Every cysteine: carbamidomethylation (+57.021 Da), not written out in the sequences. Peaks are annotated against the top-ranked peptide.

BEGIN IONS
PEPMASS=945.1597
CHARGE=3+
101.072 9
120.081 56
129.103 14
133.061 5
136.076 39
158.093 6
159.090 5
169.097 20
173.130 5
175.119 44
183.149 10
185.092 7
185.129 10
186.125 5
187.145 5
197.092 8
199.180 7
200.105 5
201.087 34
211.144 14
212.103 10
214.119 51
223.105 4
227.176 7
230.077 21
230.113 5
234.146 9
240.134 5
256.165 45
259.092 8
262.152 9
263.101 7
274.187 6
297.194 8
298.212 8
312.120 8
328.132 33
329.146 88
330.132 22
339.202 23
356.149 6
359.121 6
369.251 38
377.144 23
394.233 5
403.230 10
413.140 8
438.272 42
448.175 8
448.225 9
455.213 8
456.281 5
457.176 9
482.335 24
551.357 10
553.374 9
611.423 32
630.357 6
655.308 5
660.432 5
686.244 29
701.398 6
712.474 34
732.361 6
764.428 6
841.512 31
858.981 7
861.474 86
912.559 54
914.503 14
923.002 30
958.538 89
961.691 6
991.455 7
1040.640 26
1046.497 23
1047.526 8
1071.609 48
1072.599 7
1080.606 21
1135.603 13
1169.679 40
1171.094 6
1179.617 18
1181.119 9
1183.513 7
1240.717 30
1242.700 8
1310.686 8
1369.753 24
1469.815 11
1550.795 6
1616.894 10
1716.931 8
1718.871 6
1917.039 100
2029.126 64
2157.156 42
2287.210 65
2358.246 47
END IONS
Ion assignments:
- 175.119: y1 +R
- 611.423: y5
- 712.474: y6 +T
- 841.512: y7 +E
- 912.559: y8 +A
- 1040.640: y9 +K
- 1169.679: y10 +E
- 1240.717: y11 +A
- 1369.753: y12 +E
- 1716.931: y15 +TFV
- 858.981: y15++
- 923.002: y16++ +Q
- 958.538: y17++ +A
- 2029.126: y18 +I
- 2287.210: y20 +EE
- 2358.246: y21 +A
- 1179.617: y21++
- 1310.686: y23++ +DF
- 214.119: b2 +VN
- 329.146: b3 +D
- 158.093: y1-NH3
- 914.503: y16-NH3++
- 1135.603: y20-NH3++
- 197.092: b2-NH3
- 312.120: b3-NH3
- 186.125: a2
- 183.149: internal PL-CO
- 185.129: internal IA
- 199.180: internal LL-CO
- 201.087: internal AE
- 211.144: internal PL
- 212.103: internal QT-H2O
- 227.176: internal LL
- 230.077: internal ND
- 230.113: internal QT
- 259.092: internal EE
- 263.101: internal DF
- 377.144: internal NDF
- 101.072: imm(Q)
- 120.081: imm(F)
Possible identities:
1) VNDFAEEIAQTFVEAEKAETPLLLR: 99%
Molecular formula: C127H201N31O42; Theoretical neutral mass: 2832.4545 Da; Intensity explained: 53%; Organism: Trypanosoma brucei; Neutral mass: 2832.457 Da; Order not shown by the fragments: V1-N2, T11-V13, P21-L24

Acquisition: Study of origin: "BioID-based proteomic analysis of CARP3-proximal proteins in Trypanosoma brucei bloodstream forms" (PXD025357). Organism of origin: Trypanosoma brucei. Sample conditions: material: cells; time: bloodstream form. Proteins were subjected to digestion with trypsin. Acquisition instrument: Q Exactive. Note that fragments of known charge are reported as if singly charged.